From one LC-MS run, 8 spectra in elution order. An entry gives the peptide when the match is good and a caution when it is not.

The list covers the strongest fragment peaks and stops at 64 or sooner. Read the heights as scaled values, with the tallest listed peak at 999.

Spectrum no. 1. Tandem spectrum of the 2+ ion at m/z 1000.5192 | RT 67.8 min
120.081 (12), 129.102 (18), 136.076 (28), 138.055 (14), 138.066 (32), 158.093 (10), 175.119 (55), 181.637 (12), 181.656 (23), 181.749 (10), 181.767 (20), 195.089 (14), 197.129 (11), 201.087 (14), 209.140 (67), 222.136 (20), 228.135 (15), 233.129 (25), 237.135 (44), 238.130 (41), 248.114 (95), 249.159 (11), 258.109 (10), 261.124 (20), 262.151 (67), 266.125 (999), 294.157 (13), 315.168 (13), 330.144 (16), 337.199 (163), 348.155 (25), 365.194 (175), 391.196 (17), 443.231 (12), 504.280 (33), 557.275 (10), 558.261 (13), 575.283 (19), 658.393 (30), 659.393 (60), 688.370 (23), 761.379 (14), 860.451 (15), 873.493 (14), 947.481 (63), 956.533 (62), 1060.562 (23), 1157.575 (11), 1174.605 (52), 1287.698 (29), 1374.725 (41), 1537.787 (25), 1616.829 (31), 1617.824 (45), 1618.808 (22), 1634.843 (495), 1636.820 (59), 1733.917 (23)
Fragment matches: 175.119 is y1 +R | 262.151 is y2 +S | 391.196 is y3 +E | 504.280 is y4 +I | 761.379 is y6 +QE | 860.451 is y7 +V | 947.481 is y8 +S | 1060.562 is y9 +I | 1174.605 is y10 +N | 1287.698 is y11 +I | 1374.725 is y12 +S | 1537.787 is y13 +Y | 1634.843 is y14 +P | 1733.917 is y15 +V | 266.125 is b3 +AGH | 365.194 is b4 +V | 158.093 is y1-NH3 | 1157.575 is y10-NH3 | 1616.829 is y14-H2O | 1617.824 is y14-NH3 | 248.114 is b3-H2O | 238.130 is a3 | 337.199 is a4 | 195.089 is int GH | 197.129 is int VP | 209.140 is int HV-CO | 228.135 is int IN | 233.129 is int PY-CO | 237.135 is int HV | 258.109 is int QE | 261.124 is int PY | 294.157 is int GHV | 315.168 is int SIN | 330.144 is int PYS-H2O | 348.155 is int PYS | 575.283 is int PYSIN | 688.370 is int PYSINI | 136.076 is immonium Y
Top hit: AGHVPYSINISVQEIESR isolated at M+1, 0.99
Monoisotopic mass: 1998.0171 Da
Share of listed intensity explained: 86%

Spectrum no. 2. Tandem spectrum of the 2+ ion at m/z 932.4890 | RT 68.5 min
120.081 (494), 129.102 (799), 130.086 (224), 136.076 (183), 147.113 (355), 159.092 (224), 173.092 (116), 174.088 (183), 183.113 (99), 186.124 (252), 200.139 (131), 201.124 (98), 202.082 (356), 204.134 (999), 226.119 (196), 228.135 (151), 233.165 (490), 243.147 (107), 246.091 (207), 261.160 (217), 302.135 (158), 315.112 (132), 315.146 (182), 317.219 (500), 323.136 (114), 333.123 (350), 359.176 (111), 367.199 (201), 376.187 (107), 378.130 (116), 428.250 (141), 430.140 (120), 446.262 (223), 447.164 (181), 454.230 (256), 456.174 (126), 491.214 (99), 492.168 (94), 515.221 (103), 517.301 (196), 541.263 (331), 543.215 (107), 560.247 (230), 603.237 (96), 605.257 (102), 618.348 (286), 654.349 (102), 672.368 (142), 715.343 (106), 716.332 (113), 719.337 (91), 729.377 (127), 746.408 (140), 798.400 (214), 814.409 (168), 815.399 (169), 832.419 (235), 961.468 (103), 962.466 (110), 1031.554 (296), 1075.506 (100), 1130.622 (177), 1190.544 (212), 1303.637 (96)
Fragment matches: 147.113 is y1 +K | 204.134 is y2 +G | 317.219 is y3 +L | 446.262 is y4 +E | 517.301 is y5 +A | 618.348 is y6 +T | 746.408 is y7 +Q | 1031.554 is y9 +VW | 1130.622 is y10 +V | 261.160 is b2 +IF | 376.187 is b3 +D | 491.214 is b4 +D | 605.257 is b5 +N | 832.419 is b7 +KV | 129.102 is y1-H2O | 130.086 is y1-NH3 | 186.124 is y2-H2O | 428.250 is y4-H2O | 729.377 is y7-NH3 | 243.147 is b2-H2O | 715.343 is b6-H2O | 716.332 is b6-NH3 | 814.409 is b7-H2O | 815.399 is b7-NH3 | 233.165 is a2 | 173.092 is int TA | 302.135 is int TAE | 315.146 is int WQ | 378.130 is int FDD | 120.081 is immonium F | 159.092 is immonium W
Top hit: IFDDNKVVWQTAELGK isolated at M+1, 0.99
Monoisotopic mass: 1861.9574 Da
Share of listed intensity explained: 60%

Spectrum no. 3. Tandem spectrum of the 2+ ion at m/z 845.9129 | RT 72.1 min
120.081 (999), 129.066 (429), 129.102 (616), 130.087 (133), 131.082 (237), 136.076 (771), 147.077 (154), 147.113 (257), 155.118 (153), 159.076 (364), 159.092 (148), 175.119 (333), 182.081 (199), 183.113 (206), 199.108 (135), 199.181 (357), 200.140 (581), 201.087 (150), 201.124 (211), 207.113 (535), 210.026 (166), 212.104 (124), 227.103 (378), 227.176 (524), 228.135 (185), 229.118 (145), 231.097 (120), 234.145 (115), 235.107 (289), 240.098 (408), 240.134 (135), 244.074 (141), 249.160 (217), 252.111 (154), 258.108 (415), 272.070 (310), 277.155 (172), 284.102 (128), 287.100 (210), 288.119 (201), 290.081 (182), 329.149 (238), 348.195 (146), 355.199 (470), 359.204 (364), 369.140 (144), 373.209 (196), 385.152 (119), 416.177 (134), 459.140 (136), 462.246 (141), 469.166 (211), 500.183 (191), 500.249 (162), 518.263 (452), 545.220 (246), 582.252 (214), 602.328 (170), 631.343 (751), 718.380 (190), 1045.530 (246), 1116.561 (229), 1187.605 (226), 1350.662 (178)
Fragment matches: 182.081 is y1 +Y | 329.149 is y2 +F | 159.076 is b2 +SA | 288.119 is b3 +E | 416.177 is b4 +Q | 545.220 is b5 +E | 131.082 is a2 | 120.081 is immonium F | 136.076 is immonium Y
Top hit: SAEQEVPEKYISFY isolated at M+1, 0.45

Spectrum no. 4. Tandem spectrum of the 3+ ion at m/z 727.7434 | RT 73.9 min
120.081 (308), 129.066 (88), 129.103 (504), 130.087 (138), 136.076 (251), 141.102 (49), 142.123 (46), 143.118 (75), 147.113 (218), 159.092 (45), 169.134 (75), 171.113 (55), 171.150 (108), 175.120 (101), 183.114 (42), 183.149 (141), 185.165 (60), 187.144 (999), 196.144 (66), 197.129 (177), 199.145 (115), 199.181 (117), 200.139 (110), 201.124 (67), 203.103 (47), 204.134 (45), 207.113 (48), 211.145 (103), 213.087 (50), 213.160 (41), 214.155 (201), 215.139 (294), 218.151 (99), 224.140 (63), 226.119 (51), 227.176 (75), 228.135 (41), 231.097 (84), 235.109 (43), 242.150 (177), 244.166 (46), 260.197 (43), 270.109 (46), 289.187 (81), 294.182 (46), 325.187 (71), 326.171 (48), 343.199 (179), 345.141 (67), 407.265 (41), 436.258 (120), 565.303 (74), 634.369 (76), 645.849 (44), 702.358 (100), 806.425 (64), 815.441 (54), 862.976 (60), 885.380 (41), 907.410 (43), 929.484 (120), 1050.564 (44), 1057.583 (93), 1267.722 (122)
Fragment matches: 147.113 is y1 +K | 218.151 is y2 +A | 289.187 is y3 +A | 436.258 is y4 +F | 565.303 is y5 +E | 702.358 is y6 +H | 815.441 is y7 +L | 929.484 is y8 +N | 1057.583 is y9 +K | 1267.722 is y11 +PI | 634.369 is y11++ | 806.425 is y14++ +TEN | 862.976 is y15++ +I | 215.139 is b2 +TL | 343.199 is b3 +Q | 129.103 is y1-H2O | 130.087 is y1-NH3 | 200.139 is y2-H2O | 201.124 is y2-NH3 | 197.129 is b2-H2O | 325.187 is b3-H2O | 326.171 is b3-NH3 | 187.144 is a2 | 183.149 is int PI-CO | 199.181 is int II-CO | 203.103 is int TE-CO | 211.145 is int PI | 213.087 is int TE-H2O | 214.155 is int LQ-CO | 227.176 is int II | 228.135 is int NL | 231.097 is int TE | 242.150 is int LQ | 345.141 is int TEN | 120.081 is immonium F
Top hit: TLQIITENPIKNLHEFAAK isolated at M+1, 0.99
Monoisotopic mass: 2179.2001 Da
Share of listed intensity explained: 74%

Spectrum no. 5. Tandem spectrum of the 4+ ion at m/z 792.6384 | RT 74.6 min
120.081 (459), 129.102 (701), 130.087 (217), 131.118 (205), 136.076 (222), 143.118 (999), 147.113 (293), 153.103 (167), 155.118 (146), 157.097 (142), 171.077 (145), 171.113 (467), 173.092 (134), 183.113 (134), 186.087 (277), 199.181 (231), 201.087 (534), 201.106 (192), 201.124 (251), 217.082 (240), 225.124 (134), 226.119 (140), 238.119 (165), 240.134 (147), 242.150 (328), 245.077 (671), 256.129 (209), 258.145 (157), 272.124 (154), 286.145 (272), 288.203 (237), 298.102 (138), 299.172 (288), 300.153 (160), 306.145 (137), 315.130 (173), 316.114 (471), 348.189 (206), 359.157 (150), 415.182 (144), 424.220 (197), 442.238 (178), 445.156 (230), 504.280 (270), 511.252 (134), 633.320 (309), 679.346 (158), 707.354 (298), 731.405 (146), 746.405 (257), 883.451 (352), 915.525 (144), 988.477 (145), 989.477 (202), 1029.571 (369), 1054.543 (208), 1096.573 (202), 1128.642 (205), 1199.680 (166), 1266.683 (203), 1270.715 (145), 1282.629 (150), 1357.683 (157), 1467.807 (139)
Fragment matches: 147.113 is y1 +K | 348.189 is y3 +NS | 504.280 is y5 +GV | 633.320 is y6 +E | 746.405 is y7 +I | 442.238 is y8++ +H | 1096.573 is y11 +GGV | 1266.683 is y13 +GL | 171.113 is b2 +AV | 286.145 is b3 +D | 415.182 is b4 +E | 129.102 is y1-H2O | 130.087 is y1-NH3 | 153.103 is b2-H2O | 143.118 is a2 | 258.145 is a3 | 272.124 is int GVD | 298.102 is int DEA-H2O | 316.114 is int DEA | 359.157 is int SGVD | 445.156 is int DEAE
Top hit: AVDEAEVMSGVDISHC[+57.0215]TVGLGGVHIEGVNSK isolated at M+1, 0.90
Monoisotopic mass: 3165.5071 Da
Share of listed intensity explained: 40%

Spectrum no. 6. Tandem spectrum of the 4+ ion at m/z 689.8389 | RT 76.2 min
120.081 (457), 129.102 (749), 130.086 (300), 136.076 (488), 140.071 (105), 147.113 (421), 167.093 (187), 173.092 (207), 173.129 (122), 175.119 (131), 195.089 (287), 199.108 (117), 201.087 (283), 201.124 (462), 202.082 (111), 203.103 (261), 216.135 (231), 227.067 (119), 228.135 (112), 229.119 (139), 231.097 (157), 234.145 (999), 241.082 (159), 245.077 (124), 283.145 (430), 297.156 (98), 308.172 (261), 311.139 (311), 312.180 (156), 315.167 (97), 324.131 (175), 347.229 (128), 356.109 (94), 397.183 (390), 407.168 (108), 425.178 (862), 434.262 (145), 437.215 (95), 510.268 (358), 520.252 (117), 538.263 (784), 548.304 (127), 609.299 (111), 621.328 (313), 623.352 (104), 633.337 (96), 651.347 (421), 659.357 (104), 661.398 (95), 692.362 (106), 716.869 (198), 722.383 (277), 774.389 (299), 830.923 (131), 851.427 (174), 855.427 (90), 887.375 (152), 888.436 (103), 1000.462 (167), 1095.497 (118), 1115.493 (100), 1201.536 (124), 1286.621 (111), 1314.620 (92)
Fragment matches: 147.113 is y1 +K | 234.145 is y2 +S | 347.229 is y3 +I | 434.262 is y4 +S | 548.304 is y5 +N | 659.357 is y11++ | 716.869 is y12++ +D | 774.389 is y13++ +D | 830.923 is y14++ +L | 888.436 is y15++ +D | 231.097 is b2 +TE | 425.178 is b4 +GH | 538.263 is b5 +I | 651.347 is b6 +I | 722.383 is b7 +A | 851.427 is b8 +E | 1095.497 is b10 +ED | 129.102 is y1-H2O | 130.086 is y1-NH3 | 216.135 is y2-H2O | 407.168 is b4-H2O | 520.252 is b5-H2O | 633.337 is b6-H2O | 203.103 is a2 | 397.183 is a4 | 510.268 is a5 | 623.352 is a6 | 167.093 is int GH-CO | 173.092 is int AE-CO | 173.129 is int SI-CO | 195.089 is int GH | 201.087 is int AE | 201.124 is int SI | 202.082 is int NS | 227.067 is int ED-H2O | 228.135 is int IN | 229.119 is int DL | 245.077 is int ED | 297.156 is int INS-H2O | 308.172 is int GHI | 315.167 is int INS | 324.131 is int EGH | 437.215 is int EGHI
Top hit: TEGHIIAEEDLDDEEREIINSISK isolated at M+1, 0.99
Monoisotopic mass: 2754.3196 Da
Share of listed intensity explained: 74%

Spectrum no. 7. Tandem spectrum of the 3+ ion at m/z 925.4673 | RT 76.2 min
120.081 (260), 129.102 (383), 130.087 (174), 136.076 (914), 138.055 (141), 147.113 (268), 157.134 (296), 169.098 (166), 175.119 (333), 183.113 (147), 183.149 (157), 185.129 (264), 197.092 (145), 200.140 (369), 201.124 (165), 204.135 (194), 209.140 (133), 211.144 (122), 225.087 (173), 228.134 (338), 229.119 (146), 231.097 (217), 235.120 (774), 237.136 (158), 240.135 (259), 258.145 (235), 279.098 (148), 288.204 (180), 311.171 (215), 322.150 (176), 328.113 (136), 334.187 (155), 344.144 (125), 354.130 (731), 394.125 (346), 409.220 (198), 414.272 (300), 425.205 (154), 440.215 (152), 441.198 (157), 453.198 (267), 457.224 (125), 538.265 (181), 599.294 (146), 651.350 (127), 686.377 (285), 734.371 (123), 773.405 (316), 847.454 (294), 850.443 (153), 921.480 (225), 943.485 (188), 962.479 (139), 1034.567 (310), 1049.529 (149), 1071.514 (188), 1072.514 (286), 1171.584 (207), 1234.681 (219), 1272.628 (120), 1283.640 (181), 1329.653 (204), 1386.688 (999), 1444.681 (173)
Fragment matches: 175.119 is y1 +R | 288.204 is y2 +L | 734.371 is y6 | 847.454 is y7 +L | 962.479 is y8 +D | 1386.688 is y12 | 185.129 is b2 +LA | 157.134 is a2 | 311.171 is int VPN | 322.150 is int SPH | 334.187 is int PHV | 344.144 is int DDI | 394.125 is int YDD | 136.076 is immonium Y
Top hit: LAYDDILYSPHVPNNVDLSETELR isolated at M+1, 0.90
Monoisotopic mass: 2772.3606 Da
Share of listed intensity explained: 29%

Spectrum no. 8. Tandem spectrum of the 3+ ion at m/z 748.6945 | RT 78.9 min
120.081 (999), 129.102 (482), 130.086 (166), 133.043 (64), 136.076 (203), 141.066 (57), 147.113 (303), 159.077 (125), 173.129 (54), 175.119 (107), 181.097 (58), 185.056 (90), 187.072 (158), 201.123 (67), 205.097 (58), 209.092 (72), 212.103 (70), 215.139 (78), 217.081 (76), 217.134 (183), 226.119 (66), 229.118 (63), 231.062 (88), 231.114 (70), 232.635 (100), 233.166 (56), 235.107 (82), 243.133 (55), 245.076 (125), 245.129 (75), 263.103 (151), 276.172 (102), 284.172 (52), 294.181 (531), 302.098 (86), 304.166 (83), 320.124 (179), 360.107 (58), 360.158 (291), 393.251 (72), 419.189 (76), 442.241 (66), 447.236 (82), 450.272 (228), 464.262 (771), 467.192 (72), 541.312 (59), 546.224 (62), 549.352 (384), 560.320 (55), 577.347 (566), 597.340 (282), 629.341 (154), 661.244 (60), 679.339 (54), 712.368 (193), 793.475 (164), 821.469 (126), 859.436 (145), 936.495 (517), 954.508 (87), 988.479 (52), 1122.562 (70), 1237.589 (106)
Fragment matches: 147.113 is y1 +K | 294.181 is y2 +F | 393.251 is y3 +V | 450.272 is y4 +G | 597.340 is y5 +F | 712.368 is y6 +D | 859.436 is y7 +F | 988.479 is y8 +E | 954.508 is b8 | 129.102 is y1-H2O | 130.086 is y1-NH3 | 276.172 is y2-H2O | 209.092 is b2-H2O | 464.262 is b4-H2O | 232.635 is b4-H2O++ | 577.347 is b5-H2O | 821.469 is b7-H2O | 936.495 is b8-H2O | 1122.562 is b10-H2O | 1237.589 is b11-H2O | 159.077 is int DA-CO | 187.072 is int DA | 205.097 is int FG | 217.081 is int DE-CO | 217.134 is int PF-CO | 231.062 is int DD | 235.107 is int FD-CO | 245.076 is int DE | 245.129 is int PF | 263.103 is int FD | 302.098 is int DAD | 304.166 is int FGV | 320.124 is int DFG | 360.107 is int DDE | 360.158 is int PFD | 467.192 is int FDFG | 546.224 is int PFDAD | 661.244 is int PFDADD | 120.081 is immonium F
Top hit: EPVRLPFDADDEFDFGVFK isolated at M+1, 0.99
Monoisotopic mass: 2242.0582 Da
Share of listed intensity explained: 78%

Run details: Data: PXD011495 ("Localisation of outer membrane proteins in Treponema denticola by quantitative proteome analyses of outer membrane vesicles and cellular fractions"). This sample is of Treponema denticola ATCC 35405 origin. SDS-PAGE for 6 min, in-gel trypsin digestion, Orbitrap (Q Exactive) LC-MS/MS, label-free quantification with MaxQuant. Sample conditions: strain: ATCC 35405. Proteolytic enzyme: trypsin. The instrument in this experiment was Q Exactive; ions were fragmented by HCD.